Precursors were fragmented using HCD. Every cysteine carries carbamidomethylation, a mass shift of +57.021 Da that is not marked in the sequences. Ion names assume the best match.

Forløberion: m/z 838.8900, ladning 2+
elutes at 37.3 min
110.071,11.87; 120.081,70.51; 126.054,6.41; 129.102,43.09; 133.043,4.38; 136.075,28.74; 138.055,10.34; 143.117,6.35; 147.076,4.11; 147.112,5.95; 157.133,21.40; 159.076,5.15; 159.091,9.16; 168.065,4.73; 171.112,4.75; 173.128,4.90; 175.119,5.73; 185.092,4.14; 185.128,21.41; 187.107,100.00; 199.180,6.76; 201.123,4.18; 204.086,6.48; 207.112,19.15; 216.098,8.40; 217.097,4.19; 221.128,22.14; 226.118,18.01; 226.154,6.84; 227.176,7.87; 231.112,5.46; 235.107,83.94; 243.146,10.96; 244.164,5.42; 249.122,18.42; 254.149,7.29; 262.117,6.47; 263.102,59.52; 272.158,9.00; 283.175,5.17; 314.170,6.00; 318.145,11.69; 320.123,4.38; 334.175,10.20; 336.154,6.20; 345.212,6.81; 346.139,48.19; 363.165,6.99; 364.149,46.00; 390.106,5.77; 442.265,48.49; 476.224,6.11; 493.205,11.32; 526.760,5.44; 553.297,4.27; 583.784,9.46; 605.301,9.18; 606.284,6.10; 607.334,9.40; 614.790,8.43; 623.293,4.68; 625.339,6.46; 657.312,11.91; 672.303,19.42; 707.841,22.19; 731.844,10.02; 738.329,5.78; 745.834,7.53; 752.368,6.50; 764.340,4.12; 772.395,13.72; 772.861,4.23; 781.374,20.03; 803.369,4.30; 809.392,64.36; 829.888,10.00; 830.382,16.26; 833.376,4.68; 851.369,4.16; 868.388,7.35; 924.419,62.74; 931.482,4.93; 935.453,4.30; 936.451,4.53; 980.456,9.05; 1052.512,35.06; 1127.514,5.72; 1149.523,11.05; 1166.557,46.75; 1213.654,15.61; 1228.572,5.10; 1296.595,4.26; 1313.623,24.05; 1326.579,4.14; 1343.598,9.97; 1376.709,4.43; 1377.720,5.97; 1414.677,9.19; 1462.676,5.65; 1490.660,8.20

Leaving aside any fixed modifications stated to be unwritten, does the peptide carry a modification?
No reportable modification.

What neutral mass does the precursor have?
1675.765 Da, obtained as 2 × (m/z − 1.00728).

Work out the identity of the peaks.
120.08 is Imm-F; 187.11 is y2; 221.13 is internal-FT-CO; 231.11 is internal-FT-H2O; 235.11 is a2; 243.15 is internal-NK; 249.12 is internal-FT; 262.12 is internal-FN; 263.10 is b2; 320.12 is internal-DGF; 334.18 is y3; 336.15 is a3; 346.14 is b3-H2O; 363.17 is internal-TFN; 364.15 is b3; 476.22 is internal-DGFR; 493.21 is b4-H2O; 526.76 is y9++; 583.78 is y10++; 605.30 is y5; 614.79 is b10++; 657.31 is y11++; 672.30 is b11++; 707.84 is y12++; 745.83 is b12++; 752.37 is y6; 772.86 is y13-NH3++; 781.37 is y13++; 809.39 is y7; 829.89 is precursor-H2O++; 830.38 is precursor-H2O++ 13C; 868.39 is b7; 924.42 is y8; 1052.51 is y9; 1149.52 is y10-NH3; 1166.56 is y10; 1228.57 is b10; 1296.60 is y11-NH3; 1313.62 is y11; 1326.58 is b11-NH3; 1343.60 is b11; 1414.68 is y12; 1462.68 is a12; 1490.66 is b12

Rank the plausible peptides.
DFTFNKDGFRDFPA (99%)

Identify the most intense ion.
The annotation at m/z 187.107 is y2, which stands for the last 2 residues (PA), charge 1+.